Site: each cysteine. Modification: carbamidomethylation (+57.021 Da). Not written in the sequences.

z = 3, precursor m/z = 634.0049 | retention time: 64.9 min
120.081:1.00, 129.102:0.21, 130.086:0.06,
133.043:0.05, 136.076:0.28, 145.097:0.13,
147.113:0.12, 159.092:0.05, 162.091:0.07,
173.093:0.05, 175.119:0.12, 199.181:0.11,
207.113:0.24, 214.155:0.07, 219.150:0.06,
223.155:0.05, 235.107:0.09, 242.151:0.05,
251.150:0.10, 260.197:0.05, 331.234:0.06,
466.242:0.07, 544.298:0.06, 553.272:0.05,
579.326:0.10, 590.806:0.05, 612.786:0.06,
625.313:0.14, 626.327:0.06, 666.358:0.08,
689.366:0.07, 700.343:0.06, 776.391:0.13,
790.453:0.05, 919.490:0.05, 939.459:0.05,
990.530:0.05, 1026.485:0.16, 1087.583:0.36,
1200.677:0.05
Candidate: FSSLQHLPAENTMLALK
Match probability: 0.99
Modified residues: none; Molecular formula: C85H138N22O25S; Error: +0.2 ppm; Matched intensity: 63%; Bonds covered: 9 of 16; Species: Dicentrarchus labrax; Neutral mass: 1898.993 Da
Fragment ions: 120.08 -> Imm-F, 129.10 -> y1-H2O, 130.09 -> y1-NH3, 147.11 -> y1, 207.11 -> a2, 214.16 -> int LQ-CO, 223.16 -> int HL-CO, 235.11 -> b2, 242.15 -> int LQ, 251.15 -> int HL, 260.20 -> y2, 331.23 -> y3, 466.24 -> int SLQH, 544.30 -> y10^2, 700.34 -> b6, 776.39 -> b14-H2O^2, 790.45 -> y7, 919.49 -> y8, 990.53 -> y9, 1087.58 -> y10, 1200.68 -> y11

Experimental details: This one is from Dicentrarchus labrax. Conditions of this sample: material: blood serum. Proteins were digested with trypsin. Acquisition was done on Orbitrap Exploris 480.